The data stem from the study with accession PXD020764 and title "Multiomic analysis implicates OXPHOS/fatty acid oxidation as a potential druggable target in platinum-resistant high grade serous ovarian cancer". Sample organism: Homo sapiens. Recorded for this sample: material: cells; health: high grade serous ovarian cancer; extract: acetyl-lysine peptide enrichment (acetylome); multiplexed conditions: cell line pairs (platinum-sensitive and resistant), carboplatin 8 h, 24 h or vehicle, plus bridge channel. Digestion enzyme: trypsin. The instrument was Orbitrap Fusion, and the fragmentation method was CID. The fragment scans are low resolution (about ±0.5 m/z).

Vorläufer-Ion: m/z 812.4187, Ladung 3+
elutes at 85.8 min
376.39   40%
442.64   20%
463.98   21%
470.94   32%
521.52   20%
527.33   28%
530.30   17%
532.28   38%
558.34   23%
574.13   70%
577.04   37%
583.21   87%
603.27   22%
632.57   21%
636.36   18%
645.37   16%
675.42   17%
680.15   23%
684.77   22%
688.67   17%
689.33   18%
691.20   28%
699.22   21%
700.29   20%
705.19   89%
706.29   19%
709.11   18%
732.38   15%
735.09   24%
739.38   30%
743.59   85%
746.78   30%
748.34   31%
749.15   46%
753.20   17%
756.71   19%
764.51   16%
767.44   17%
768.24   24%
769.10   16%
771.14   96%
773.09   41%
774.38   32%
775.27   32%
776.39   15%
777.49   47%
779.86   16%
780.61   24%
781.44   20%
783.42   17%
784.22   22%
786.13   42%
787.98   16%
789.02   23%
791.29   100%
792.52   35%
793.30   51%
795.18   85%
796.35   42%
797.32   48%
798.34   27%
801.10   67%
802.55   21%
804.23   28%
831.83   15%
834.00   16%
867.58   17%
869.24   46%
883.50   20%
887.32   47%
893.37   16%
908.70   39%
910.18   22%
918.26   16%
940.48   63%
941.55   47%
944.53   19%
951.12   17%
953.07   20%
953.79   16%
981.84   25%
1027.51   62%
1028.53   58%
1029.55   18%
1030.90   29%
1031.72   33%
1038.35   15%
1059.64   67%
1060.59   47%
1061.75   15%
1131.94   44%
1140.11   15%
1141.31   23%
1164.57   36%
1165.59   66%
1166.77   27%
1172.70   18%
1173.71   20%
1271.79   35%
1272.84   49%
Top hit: [TMT6plex]-ISGASEK[Acetyl]DIVHSGLAYTMER, probability 0.99
Modifications: a TMT 6/10/11-plex tag on the N-terminus and acetylation on K7 | Molecular formula: C102[13C]4H172N27[15N]O35S | Theoretical neutral mass: 2434.2365 Da | Share of listed intensity explained: 26% | Protein match: Glutamate dehydrogenase 1, mitochondrial (GLUD1, P00367) | Organism: Homo sapiens | Precursor neutral mass: 2434.234 Da | Residues the ladder does not order: I1-A4, L14-A15, Y16-R20
Peak identities: 699.22 y5; 883.50 y7; 940.48 y8; 1027.51 y9; 1164.57 y10; 583.21 y10++; 632.57 y11++; 746.78 y13++; 831.83 y14++; 558.34 b4; 645.37 b5; 774.38 b6; 944.53 b7; 1059.64 b8; 1172.70 b9; 1271.79 b10; 636.36 b10++; 705.19 b11++; 748.34 b12++; 869.24 b15++; 530.30 b8++ or a4; 941.55 y8 M+1; 1060.59 b8 M+1